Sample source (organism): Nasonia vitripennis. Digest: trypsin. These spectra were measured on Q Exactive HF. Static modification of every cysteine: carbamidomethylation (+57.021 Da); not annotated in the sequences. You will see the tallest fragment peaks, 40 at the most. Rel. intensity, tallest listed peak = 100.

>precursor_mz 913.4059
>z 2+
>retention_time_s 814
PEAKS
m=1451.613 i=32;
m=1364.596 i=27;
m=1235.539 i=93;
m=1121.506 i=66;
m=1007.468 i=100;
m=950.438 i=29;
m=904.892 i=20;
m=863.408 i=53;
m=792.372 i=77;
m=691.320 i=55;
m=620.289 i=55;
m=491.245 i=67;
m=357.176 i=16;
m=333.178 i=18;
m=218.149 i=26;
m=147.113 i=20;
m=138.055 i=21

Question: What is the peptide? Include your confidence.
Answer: VSSTSENNGSATAESADAK - 99%

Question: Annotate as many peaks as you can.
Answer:
| m/z | ion |
|---|---|
| 147.113 | y1 |
| 218.149 | y2 |
| 333.178 | y3 |
| 357.176 | b4-H2O |
| 491.245 | y5 |
| 620.289 | y6 |
| 691.320 | y7 |
| 792.372 | y8 |
| 863.408 | y9 |
| 904.892 | parent-NH3++ |
| 950.438 | y10 |
| 1007.468 | y11 |
| 1121.506 | y12 |
| 1235.539 | y13 |
| 1364.596 | y14 |
| 1451.613 | y15 |

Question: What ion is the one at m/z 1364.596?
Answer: Ion: y14. m/z: 1364.596. Corresponds to the last 14 residues (ENNGSATAESADAK), charge 1+.

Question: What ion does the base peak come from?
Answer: That's y11 at m/z 1007.468, in other words the last 11 residues (GSATAESADAK), charge 1+.

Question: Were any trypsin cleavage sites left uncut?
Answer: No site was missed.

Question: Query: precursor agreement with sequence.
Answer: Calculation gives m/z 913.4059, hence an error of -0.1 ppm.